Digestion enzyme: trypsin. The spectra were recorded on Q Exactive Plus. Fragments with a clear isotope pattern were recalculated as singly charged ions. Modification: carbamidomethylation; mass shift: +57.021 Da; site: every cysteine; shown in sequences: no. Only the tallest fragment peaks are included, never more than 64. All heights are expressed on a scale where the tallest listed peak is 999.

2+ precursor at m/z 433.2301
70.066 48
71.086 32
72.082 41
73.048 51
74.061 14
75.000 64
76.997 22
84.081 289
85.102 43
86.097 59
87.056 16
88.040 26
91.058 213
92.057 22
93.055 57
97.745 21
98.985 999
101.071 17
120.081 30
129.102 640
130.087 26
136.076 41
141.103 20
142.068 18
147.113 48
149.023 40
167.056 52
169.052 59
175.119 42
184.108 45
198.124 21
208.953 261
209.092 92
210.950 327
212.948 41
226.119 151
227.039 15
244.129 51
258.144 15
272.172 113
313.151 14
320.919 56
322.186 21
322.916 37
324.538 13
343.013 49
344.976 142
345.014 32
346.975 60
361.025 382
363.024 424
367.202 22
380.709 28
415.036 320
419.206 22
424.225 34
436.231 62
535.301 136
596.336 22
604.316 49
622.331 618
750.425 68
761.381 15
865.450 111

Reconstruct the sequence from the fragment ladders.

With a charge of 2+, the precursor at m/z 433.2301 amounts to 864.446 Da as a neutral molecule.

For the y series, read from the C-terminus and start from water plus a proton (19.018):
y1 175.119: +156.101 = R
y2 322.186: +147.067 = F
y3 436.231: +114.045 = N
y4 535.301: +99.070 = V
y5 622.331: +87.030 = S
y6 750.425: +128.094 = K
What remains between the final y ion and the whole peptide (MH+)? 115.03 = D

DKSVNFR, calculated mass 864.445 Da, is the peptide that was matched.

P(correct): 99%
Assignments: 622.331 y5+ | 84.081 immonium K-NH3 | 226.119 b2-H2O+ | 535.301 y4+ | 865.450 prec+ | 750.425 y6+ | 436.231 y3+ | 244.129 b2+ | 604.316 y5-H2O+ | 175.119 y1+ | 72.082 immonium V | 424.225 prec-H2O++ | 120.081 immonium F | 88.040 a1+ | 419.206 y3-NH3+ | 367.202 y6-NH3++ | 322.186 y2+ | 87.056 immonium N | 313.151 b3-H2O+